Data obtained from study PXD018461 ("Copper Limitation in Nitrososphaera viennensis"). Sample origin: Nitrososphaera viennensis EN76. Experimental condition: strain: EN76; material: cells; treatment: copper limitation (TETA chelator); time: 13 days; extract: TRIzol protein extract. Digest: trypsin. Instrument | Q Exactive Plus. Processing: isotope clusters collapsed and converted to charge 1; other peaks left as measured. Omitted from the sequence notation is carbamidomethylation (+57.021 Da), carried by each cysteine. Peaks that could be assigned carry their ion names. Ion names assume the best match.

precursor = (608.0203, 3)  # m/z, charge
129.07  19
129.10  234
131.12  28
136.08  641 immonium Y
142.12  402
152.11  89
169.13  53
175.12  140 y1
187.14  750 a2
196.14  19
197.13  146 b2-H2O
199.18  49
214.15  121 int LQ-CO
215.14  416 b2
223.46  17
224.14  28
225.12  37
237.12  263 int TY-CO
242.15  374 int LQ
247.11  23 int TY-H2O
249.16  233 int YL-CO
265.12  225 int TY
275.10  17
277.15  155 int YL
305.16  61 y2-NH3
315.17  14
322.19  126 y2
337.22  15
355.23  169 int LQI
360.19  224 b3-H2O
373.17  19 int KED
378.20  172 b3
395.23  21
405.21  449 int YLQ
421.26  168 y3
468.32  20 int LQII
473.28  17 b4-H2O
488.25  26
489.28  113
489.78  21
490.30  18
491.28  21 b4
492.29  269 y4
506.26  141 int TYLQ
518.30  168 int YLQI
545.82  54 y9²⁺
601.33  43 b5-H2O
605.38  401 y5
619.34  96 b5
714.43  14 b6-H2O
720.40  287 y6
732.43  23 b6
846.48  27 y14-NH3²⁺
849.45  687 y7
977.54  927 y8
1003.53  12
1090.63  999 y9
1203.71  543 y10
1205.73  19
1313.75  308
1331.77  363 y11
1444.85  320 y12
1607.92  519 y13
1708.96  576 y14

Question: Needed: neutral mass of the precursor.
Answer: It is 1821.039 Da, since (m/z − 1.00728) × 3 gives that value.

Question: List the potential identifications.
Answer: ITYLQIIKEDLAVFR - 99%